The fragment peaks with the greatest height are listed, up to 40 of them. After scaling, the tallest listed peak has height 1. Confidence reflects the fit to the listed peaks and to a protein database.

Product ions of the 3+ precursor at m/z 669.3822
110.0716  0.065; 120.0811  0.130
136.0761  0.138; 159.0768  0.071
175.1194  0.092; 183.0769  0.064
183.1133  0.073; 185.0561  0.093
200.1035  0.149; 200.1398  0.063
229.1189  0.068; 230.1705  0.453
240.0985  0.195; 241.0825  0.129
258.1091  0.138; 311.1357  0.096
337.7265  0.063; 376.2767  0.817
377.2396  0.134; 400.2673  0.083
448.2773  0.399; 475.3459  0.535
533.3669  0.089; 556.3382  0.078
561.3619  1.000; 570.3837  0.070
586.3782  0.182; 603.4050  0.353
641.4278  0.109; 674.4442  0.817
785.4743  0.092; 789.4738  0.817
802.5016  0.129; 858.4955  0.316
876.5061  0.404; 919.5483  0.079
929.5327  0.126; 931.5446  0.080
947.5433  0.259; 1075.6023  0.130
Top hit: (tmt)-FALIDSAQEQAQVK(tmt)
ID confidence: very high
Monoisotopic mass: 2005.1250 Da
Mass error: -0.1 ppm
Share of listed intensity explained: 87%
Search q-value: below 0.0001
Peak identities: y1 (376.2767); y2 (475.3459); y3 (603.4050); y4++ (337.7265); y5 (802.5016); y6 (931.5446); b1 (377.2396); b2 (448.2773); b3 (561.3619); b4 (674.4442); b5 (789.4738); b6 (876.5061); b7 (947.5433); b8 (1075.6023); y3-NH3 (586.3782); y5-NH3 (785.4743); b6-H2O (858.4955); b7-H2O (929.5327); a3 (533.3669); a7 (919.5483); int. SA (159.0768); int. AQ (200.1035); int. ID (229.1189); int. QE-H2O (240.0985); int. QE (258.1091); imm F (120.0811); whole tag (230.1705)

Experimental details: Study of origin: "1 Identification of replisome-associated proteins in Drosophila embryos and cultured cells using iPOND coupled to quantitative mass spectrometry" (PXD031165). Species of origin: Drosophila melanogaster. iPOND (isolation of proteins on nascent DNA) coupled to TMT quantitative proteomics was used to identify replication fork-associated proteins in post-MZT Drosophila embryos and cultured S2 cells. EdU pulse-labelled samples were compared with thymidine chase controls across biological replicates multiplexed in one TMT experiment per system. The sample: extract: iPOND streptavidin pull-down of EdU-labelled nascent chromatin; multiplexed conditions: EdU pulse and thymidine chase replicates. The protein sample was treated with trypsin for digestion. Method used for fragmentation: HCD.